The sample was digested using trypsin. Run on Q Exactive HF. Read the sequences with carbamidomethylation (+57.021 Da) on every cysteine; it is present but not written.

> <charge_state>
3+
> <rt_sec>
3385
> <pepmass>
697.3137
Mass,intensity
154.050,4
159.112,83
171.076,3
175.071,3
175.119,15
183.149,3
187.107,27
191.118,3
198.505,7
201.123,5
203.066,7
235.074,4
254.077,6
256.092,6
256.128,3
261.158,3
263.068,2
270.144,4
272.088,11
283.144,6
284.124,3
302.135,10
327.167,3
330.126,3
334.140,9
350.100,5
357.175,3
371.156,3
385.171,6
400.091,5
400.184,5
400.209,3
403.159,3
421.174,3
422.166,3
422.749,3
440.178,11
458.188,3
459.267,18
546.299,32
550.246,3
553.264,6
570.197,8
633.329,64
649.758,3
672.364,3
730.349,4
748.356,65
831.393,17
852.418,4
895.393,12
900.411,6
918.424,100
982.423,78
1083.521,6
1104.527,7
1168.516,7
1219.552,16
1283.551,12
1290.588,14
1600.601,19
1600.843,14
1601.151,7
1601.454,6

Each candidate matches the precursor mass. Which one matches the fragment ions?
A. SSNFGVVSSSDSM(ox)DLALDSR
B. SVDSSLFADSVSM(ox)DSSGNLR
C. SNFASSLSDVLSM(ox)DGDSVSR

SVDSSLFADSVSM(ox)DSSGNLR, choice B. Counting the matched b and y ions gives 2 for A, 11 for B and 1 for C.

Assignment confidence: 99%
Fragment ions: 159.112 a_2, 175.071 internal SS, 175.119 y_1, 187.107 b_2, 201.123 internal SL, 203.066 internal DS, 235.074 internal SM(ox), 261.158 internal LF, 263.068 internal M(ox)D, 284.124 b_3-H2O, 302.135 b_3, 334.140 internal FAD, 350.100 internal SM(ox)D, 371.156 b_4-H2O, 421.174 internal FADS, 458.188 b_5-H2O, 459.267 y_4, 546.299 y_5, 633.329 y_6, 730.349 y_7-H2O, 748.356 y_7, 831.393 y_8-CH4SO, 895.393 y_8, 918.424 y_9-CH4SO, 982.423 y_9, 1104.527 y_11-CH4SO, 1168.516 y_11, 1219.552 y_12-CH4SO, 1283.551 y_12, 1290.588 y_13-CH4SO